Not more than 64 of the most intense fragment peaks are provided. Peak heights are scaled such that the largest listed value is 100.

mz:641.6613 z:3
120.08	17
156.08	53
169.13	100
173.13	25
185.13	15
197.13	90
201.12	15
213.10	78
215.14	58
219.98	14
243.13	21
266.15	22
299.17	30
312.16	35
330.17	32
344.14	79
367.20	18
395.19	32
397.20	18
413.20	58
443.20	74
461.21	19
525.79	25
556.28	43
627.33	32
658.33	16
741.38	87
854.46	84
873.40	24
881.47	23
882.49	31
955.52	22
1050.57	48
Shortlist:
* ELSMPVSEPVLNALVMGH: secure
PTMs: none; Theoretical neutral mass: 1921.9642 Da; Mass error: -1.1 ppm; Explained intensity: 84%; Bond coverage: 12 of 17; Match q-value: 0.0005; Neutral mass: 1921.962 Da; Cleavage: one end was not made by the enzyme; Order not shown by the fragments: E1-L2, P5-E8, P9-V10
Assignments: 156.08 y1+, 169.13 internal PV-CO, 173.13 internal LS-CO, 185.13 internal AL, 197.13 internal PV, 201.12 internal LS, 213.10 y2+, 215.14 a2+, 243.13 b2+, 299.17 internal LNA, 312.16 b3-H2O+, 330.17 b3+, 344.14 y3+, 413.20 internal PVSE, 443.20 y4+, 461.21 b4+, 525.79 y10++, 556.28 y5+, 627.33 y6+, 741.38 y7+, 854.46 y8+, 873.40 b8+, 1050.57 y10+

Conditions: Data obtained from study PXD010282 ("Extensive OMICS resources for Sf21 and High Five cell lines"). The study's record names Spodoptera frugiperda and Trichoplusia ni. Sample details: strain: High Five; material: cells; extract: tryptic peptides, high pH reversed-phase prefractionated; method: MaxQuant Andromeda peak list, HCD FTMS. Cleaved with trypsin. Processing: isotope clusters collapsed and converted to charge 1; other peaks left as measured.